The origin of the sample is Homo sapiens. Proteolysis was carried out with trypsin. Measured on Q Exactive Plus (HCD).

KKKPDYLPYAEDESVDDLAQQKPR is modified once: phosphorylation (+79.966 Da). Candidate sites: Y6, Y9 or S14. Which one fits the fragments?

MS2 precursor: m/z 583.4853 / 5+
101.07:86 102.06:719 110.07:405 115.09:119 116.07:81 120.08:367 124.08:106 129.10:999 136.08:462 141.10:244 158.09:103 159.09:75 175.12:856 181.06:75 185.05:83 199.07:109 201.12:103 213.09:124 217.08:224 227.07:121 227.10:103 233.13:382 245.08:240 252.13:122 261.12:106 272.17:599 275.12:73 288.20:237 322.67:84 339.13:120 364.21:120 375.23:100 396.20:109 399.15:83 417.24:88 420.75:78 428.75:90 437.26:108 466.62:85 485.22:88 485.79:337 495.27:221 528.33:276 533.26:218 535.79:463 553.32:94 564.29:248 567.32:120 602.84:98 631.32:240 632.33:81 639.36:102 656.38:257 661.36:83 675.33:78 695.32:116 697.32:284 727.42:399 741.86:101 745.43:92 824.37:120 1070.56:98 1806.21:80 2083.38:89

Checked against b9++ at 567.32 and b10++ at 602.84: S14 fits, no fit for Y9. Judged by b7++ at 437.26, b8++ at 485.79 and b9++ at 567.32, the fit is to S14 and not to Y6. It is on S14, making the peptide KKKPDYLPYAEDES(ph)VDDLAQQKPR.

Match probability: 0.99
Assigned peaks: 175.12 is y1, 272.17 is y2, 528.33 is y4, 656.38 is y5, 727.42 is y6, 364.21 is y6++, 420.75 is y7++, 1070.56 is y9, 535.79 is y9++, 129.10 is b2++, 437.26 is b7++, 485.79 is b8++, 567.32 is b9++, 602.84 is b10++, 158.09 is y1-NH3, 639.36 is y5-NH3, 741.86 is y13-H3PO4++, 428.75 is b7-NH3++, 213.09 is int PD, 217.08 is int ED-CO, 227.07 is int ED-H2O, 233.13 is int PY-CO, 245.08 is int ED, 261.12 is int PY, 101.07 is Q immonium, 102.06 is E immonium, 136.08 is Y immonium